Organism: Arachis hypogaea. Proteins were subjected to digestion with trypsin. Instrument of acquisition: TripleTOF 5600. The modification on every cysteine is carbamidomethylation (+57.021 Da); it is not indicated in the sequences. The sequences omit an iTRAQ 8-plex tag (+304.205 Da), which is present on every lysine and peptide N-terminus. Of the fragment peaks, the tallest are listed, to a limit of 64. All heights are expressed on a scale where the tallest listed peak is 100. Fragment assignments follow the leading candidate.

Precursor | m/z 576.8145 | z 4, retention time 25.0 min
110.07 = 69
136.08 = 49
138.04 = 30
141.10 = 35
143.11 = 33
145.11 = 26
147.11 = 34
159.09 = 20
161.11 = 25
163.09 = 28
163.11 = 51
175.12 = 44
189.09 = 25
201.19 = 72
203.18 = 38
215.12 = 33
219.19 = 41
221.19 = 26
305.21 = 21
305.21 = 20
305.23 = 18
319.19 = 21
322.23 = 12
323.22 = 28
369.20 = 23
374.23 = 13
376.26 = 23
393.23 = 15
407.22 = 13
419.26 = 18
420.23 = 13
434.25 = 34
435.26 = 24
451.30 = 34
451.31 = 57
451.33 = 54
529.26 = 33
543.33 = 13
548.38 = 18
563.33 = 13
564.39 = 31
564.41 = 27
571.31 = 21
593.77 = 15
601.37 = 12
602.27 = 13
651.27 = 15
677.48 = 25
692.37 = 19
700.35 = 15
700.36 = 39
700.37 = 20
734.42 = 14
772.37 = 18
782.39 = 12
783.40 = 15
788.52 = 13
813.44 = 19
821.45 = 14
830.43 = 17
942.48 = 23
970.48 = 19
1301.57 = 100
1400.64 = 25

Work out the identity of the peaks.
y1+ +K 451.31, y2+ +I 564.41, y3+ +I 677.48, b1+ +E 434.25, b2+ +H 571.31, b3+ +E 700.36, b4+ +L 813.44, b4++ 407.22, b5+ +E 942.48, b6++ +D 529.26, b7++ +E 593.77, b8+ +D 1301.57, b9+ +V 1400.64, y4-NH3+ 788.52, a2+ 543.33, Imm-H 110.07, whole tag 305.21

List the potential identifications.
EHELEDEDVVQIIK - near certain, 99%